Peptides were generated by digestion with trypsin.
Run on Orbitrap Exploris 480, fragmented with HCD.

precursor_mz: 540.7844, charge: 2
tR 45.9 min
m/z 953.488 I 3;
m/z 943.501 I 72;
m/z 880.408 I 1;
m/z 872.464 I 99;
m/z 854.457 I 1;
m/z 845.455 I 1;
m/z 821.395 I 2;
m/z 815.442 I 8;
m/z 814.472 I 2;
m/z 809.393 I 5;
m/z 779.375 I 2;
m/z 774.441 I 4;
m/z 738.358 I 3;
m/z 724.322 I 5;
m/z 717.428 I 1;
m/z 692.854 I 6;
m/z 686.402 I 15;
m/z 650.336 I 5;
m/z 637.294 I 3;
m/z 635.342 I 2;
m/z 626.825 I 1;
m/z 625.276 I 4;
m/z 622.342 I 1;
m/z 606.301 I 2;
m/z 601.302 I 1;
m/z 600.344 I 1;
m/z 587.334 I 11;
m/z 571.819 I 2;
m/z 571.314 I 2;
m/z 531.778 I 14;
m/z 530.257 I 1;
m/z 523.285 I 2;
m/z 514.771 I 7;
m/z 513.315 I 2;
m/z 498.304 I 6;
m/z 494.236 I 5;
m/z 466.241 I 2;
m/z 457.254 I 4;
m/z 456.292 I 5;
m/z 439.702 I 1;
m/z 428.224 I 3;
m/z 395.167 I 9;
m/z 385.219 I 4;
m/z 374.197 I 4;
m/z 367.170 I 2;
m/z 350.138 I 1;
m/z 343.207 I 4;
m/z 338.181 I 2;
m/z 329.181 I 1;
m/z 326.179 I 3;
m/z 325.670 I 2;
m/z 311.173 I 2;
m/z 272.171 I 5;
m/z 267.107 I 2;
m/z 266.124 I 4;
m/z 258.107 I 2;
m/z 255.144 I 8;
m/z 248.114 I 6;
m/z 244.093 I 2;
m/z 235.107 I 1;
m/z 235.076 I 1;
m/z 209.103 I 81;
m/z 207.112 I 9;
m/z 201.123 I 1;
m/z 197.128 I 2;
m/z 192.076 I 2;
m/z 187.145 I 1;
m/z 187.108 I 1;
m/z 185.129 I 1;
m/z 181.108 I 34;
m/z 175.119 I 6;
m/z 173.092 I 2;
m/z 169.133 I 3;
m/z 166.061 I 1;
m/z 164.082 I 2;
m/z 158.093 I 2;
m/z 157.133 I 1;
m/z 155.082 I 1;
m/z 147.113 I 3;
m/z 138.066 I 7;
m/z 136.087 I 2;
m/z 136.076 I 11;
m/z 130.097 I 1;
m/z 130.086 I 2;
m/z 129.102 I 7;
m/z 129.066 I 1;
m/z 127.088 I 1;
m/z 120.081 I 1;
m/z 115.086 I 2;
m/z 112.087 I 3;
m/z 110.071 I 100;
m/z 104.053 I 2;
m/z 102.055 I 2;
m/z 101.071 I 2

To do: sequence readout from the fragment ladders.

The precursor at m/z 540.7844 with charge 2+ has a neutral mass of 1079.554 Da.

Stepping through the y ions from the C-terminus, beginning from water plus a proton (19.018):
y1 175.119: +156.101 = R
y2 272.171: +97.052 = P
y3 343.207: +71.036 = A
y4 456.292: +113.085 = L/I
y5 587.334: +131.042 = M
y6 686.402: +99.068 = V
y7 815.442: +129.040 = E
y8 872.464: +57.022 = G
y9 943.501: +71.037 = A
MH+ exceeds the last y ion by 137.06, corresponding to H

The b series is read from the N-terminus and starts from a proton (1.007):
b2 209.103: +208.096 = a gap that fits A + H (order open)
b3 266.124: +57.021 = G
b4 395.167: +129.043 = E
b5 494.236: +99.069 = V
b6 625.276: +131.040 = M
b7 738.358: +113.082 = L/I
b8 809.393: +71.035 = A
Delta (MH+ - H2O - last b): 253.16 = a gap that fits P + R (order open)

The matched peptide is HAGEVMLAPR, calculated mass 1079.555 Da. These steps cannot tell L from I.

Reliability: very high
Peak annotations:
ion	m/z
AG-CO internal	101.071
E immonium	102.055
M immonium	104.053
H immonium	110.071
R-NH3 immonium	112.087
AG internal	129.066
LA-CO internal	157.133
y1-NH3	158.093
y1	175.119
a2	181.108
LA internal	185.129
b2	209.103
b3-H2O	248.114
y2-NH3	255.144
AGE internal	258.107
b3	266.124
y2	272.171
y3-NH3	326.179
y3	343.207
a4	367.170
b4	395.167
y8-NH3 2+	428.224
y4	456.292
a5	466.241
b5	494.236
precursor-H2O 2+	531.778
y5	587.334
b6	625.276
y6	686.402
b7	738.358
b8	809.393
y7	815.442
y8-H2O	854.457
y8	872.464
y9	943.501